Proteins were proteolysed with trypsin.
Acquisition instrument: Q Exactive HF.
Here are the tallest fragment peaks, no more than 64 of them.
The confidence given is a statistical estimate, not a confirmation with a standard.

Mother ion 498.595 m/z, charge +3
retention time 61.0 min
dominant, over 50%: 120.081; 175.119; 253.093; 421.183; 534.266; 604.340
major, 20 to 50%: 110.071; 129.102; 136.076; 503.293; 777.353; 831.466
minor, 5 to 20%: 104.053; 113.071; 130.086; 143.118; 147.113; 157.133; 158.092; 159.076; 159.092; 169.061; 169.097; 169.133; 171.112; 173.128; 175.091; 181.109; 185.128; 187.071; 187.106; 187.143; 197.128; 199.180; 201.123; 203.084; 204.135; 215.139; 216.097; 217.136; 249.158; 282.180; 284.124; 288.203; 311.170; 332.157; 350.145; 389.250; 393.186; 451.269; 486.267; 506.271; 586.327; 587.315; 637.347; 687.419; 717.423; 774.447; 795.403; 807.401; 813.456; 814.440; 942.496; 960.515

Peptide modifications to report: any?
No modifications to list.

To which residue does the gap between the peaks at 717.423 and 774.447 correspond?
The peaks are 57.024 apart, matching glycine (G) with residue mass 57.021.

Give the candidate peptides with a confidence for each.
HDPAIEGGLTNTLR, probability 99%

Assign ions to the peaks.
110.071	immonium H
143.118	internal GL-CO
157.133	internal AI-CO
158.092	y1-NH3+
159.076	internal EG-CO
169.061	internal EG-H2O
169.097	internal PA
171.112	internal GL
175.119	y1+
185.128	internal AI
187.071	internal EG
187.143	internal LT-CO
197.128	internal LT-H2O
215.139	internal LT
216.097	internal TN
253.093	b2+
282.180	internal PAI
284.124	internal DPA
288.203	y2+
332.157	b6++
350.145	b3+
389.250	y3+
393.186	a4+
421.183	b4+
486.267	y4-NH3+
503.293	y4+
506.271	a5+
534.266	b5+
586.327	y5-H2O+
587.315	y5-NH3+
604.340	y5+
717.423	y6+
774.447	y7+
777.353	b8+
813.456	y8-H2O+
814.440	y8-NH3+
831.466	y8+
942.496	y9-H2O+
960.515	y9+